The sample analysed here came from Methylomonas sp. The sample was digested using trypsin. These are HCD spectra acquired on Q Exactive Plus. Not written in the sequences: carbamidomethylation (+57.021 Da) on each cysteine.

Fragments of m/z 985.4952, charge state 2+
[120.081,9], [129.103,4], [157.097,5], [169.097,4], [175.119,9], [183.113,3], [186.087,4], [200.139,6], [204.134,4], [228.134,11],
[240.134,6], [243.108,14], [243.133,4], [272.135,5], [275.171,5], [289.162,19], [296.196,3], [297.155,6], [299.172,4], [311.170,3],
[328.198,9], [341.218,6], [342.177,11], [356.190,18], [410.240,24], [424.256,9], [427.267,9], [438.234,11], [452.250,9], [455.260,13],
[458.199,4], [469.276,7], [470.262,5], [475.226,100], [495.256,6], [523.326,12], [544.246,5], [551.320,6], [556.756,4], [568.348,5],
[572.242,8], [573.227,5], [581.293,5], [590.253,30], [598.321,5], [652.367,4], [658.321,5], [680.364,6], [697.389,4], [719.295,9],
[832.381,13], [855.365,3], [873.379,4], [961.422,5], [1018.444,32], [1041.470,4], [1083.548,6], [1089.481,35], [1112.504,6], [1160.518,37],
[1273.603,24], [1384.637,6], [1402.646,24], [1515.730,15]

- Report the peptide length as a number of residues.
  Number of residues: 19.

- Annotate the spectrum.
  475.226,y4
1160.518,y11
1089.481,y10
1018.444,y9
590.253,y5
1402.646,y13
1273.603,y12
289.162,y2
1515.730,y14
243.108,internal-GAN
832.381,y7
455.260,b5
228.134,b3
438.234,b5-NH3
342.177,b4
175.119,y1
427.267,a5
719.295,y6
572.242,y5-H2O
680.364,b7-NH3
341.218,internal-NLL
1384.637,y13-H2O
551.320,b6-NH3
200.139,a3
573.227,y5-NH3
157.097,b2
961.422,y8
568.348,b6
272.135,y2-NH3
470.262,internal-NLLE
299.172,internal-ANL
697.389,b7
186.087,internal-AN
458.199,y4-NH3
243.133,internal-LE
129.103,a2

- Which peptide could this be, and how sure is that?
  VGANLLELAAGELEDGENR
Estimated confidence: confident, 99%